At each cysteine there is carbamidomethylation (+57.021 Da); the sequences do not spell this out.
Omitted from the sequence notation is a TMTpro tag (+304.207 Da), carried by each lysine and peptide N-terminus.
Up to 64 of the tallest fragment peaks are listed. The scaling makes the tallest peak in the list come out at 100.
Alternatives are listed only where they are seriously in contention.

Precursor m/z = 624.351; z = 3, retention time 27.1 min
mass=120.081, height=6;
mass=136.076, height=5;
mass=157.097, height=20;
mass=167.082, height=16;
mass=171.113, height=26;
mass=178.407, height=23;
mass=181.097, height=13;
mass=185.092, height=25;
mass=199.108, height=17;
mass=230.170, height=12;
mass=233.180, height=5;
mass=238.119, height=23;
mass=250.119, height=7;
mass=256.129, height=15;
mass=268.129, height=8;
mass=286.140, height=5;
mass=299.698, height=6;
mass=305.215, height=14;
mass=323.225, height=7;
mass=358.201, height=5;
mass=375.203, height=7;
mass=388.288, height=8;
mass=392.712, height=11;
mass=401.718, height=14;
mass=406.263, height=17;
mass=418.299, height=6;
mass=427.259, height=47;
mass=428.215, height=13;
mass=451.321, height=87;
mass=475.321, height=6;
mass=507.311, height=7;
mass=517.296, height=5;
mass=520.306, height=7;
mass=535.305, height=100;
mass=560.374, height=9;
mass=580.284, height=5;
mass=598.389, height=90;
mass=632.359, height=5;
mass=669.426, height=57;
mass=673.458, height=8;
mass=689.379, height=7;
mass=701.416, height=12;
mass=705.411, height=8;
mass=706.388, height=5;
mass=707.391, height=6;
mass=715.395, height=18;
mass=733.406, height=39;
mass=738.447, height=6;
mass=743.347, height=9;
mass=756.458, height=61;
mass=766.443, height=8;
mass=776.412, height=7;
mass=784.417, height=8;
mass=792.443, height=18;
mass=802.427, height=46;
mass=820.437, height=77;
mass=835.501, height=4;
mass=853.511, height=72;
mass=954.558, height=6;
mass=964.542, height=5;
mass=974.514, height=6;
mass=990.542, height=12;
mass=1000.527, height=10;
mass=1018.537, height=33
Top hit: TEPTSPTPSAFK (99%)
Elemental formula: C72[13C]14H137N15[15N]4O26
Backbone bonds with an ion: 11 of 11
Organism: Homo sapiens
Measured neutral mass: 1870.031 Da
Order not shown by the fragments: none
Explained peaks: {"120.081": "imm. F", "157.097": "SP-CO internal", "167.082": "SP-H2O internal", "171.113": "PT-CO internal", "181.097": "PT-H2O internal", "185.092": "SP internal", "199.108": "PT internal", "238.119": "PSA-H2O internal", "256.129": "PSA internal", "268.129": "PTS-H2O internal", "286.140": "PTS internal", "299.698": "y2 2+", "305.215": "cleaved tag", "406.263": "b1", "427.259": "y5 2+", "451.321": "y1", "507.311": "a2", "517.296": "b2-H2O", "535.305": "b2", "598.389": "y2", "632.359": "b3", "669.426": "y3", "705.411": "a4", "715.395": "b4-H2O", "733.406": "b4", "738.447": "y4-H2O", "756.458": "y4", "792.443": "a5", "802.427": "b5-H2O", "820.437": "b5", "835.501": "y5-H2O", "853.511": "y5", "954.558": "y6", "990.542": "a7", "1000.527": "b7-H2O", "1018.537": "b7"}

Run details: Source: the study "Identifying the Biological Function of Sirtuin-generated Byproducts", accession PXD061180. Organism(s): Homo sapiens. Conditions of this sample: strain: HCT116; material: cell lysate; extract: soluble fraction after 48-58 °C heat gradient; multiplexed treatments: water control, O-acetyl-ADP-ribose, ADP-ribose, nicotinamide, NAD, AMP (1 mM each). The protein sample was treated with trypsin for digestion. Mass spectrometer Orbitrap Fusion Lumos, fragmentation HCD.